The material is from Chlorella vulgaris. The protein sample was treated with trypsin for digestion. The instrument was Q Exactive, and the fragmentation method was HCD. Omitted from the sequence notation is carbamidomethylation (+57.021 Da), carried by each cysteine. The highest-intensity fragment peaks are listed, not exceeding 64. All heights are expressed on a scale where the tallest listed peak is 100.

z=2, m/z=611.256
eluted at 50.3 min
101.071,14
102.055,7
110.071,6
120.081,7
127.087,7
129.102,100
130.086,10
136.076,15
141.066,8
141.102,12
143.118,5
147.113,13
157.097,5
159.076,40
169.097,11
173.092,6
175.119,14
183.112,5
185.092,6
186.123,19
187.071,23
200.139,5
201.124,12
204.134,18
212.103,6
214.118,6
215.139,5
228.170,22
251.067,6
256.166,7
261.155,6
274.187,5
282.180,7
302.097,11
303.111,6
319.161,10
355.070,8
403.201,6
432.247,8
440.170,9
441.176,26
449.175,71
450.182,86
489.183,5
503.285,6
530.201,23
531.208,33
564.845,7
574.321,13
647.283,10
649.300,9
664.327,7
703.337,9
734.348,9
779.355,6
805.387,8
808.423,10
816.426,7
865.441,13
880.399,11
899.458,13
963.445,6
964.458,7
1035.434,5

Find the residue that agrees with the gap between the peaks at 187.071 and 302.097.
Taking the difference yields 115.026, in agreement with aspartate (D), residue mass 115.027.

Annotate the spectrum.
y1-H2O (129.102); y1-NH3 (130.086); y1 (147.113); a2 (159.076); y2-H2O (186.123); b2 (187.071); y2 (204.134); int(AAL) (256.166); b3 (302.097); int(ACA) (303.111); y3 (319.161); y8++ (403.201); y4 (432.247); y5 (503.285); y6 (574.321); y7 (734.348); y8 (805.387); y10 (1035.434)

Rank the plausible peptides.
1. DADDACAALDGK 0.99

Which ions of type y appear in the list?
y1, y2, y3, y4, y5, y6, y7, y8 and y10.

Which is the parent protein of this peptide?
Uncharacterized protein (D9Q98_001714, A0A9D4TUV5), residues 53 to 64.

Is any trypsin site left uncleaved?
No missed cleavages.

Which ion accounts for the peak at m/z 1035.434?
The ion at m/z 1035.434 is y10, corresponding to the last 10 residues (DDACAALDGK), charge 1+.